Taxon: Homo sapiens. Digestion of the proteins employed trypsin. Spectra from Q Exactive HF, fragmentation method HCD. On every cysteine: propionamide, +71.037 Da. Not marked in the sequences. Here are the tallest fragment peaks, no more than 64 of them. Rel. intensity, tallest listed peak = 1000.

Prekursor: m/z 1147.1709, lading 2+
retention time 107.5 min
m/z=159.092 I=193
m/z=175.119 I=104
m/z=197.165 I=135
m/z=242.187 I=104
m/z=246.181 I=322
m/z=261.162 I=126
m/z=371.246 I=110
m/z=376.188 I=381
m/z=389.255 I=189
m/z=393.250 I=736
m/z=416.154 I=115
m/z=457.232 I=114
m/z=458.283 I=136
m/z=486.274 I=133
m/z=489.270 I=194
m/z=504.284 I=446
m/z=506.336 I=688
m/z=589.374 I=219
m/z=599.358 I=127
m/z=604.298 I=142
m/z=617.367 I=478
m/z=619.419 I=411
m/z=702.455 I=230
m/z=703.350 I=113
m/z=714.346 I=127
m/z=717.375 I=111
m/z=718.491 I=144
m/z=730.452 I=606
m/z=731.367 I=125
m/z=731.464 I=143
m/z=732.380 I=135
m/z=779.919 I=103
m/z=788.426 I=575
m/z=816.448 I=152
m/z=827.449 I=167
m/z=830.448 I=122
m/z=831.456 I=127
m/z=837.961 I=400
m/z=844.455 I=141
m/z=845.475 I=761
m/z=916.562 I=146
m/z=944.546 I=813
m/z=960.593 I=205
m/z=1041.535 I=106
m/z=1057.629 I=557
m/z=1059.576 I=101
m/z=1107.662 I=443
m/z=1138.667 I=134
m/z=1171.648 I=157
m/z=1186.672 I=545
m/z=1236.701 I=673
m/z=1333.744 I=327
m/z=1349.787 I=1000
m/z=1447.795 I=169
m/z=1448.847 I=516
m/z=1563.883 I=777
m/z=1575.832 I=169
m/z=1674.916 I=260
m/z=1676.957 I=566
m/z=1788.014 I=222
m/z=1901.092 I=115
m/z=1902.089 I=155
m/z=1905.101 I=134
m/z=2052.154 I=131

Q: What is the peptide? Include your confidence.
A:
* KLFDLLDVLEFNQVIIFVK - firm, 99%

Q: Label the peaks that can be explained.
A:
  242.187 b2
  246.181 y2
  261.162 int LF
  371.246 b3-H2O
  376.188 int LFD
  389.255 b3
  393.250 y3
  457.232 int DLLD
  486.274 b4-H2O
  489.270 int LFDL
  504.284 b4
  506.336 y4
  589.374 a5
  599.358 b5-H2O
  617.367 b5
  619.419 y5
  702.455 a6
  718.491 y6
  730.452 b6
  779.919 b13-NH3^2+
  788.426 b13^2+
  837.961 b14^2+
  845.475 b7
  944.546 b8
  960.593 y8
  1057.629 b9
  1107.662 y9
  1186.672 b10
  1236.701 y10
  1333.744 b11
  1349.787 y11
  1447.795 b12
  1448.847 y12
  1563.883 y13
  1575.832 b13
  1674.916 b14
  1676.957 y14
  1788.014 b15
  1901.092 b16
  1902.089 b16 iso1
  2052.154 y17

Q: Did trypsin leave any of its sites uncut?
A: Uncut after K1; total 1.

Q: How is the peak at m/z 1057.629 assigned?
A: The ion b9 accounts for m/z 1057.629: the first 9 residues (KLFDLLDVL), charge 1+.

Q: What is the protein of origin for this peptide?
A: ATP-dependent RNA helicase DDX39A (DDX39A, O00148), residues 276 to 294.

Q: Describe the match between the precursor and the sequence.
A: From the calculated m/z, 1147.1639, an error of +6.1 ppm follows.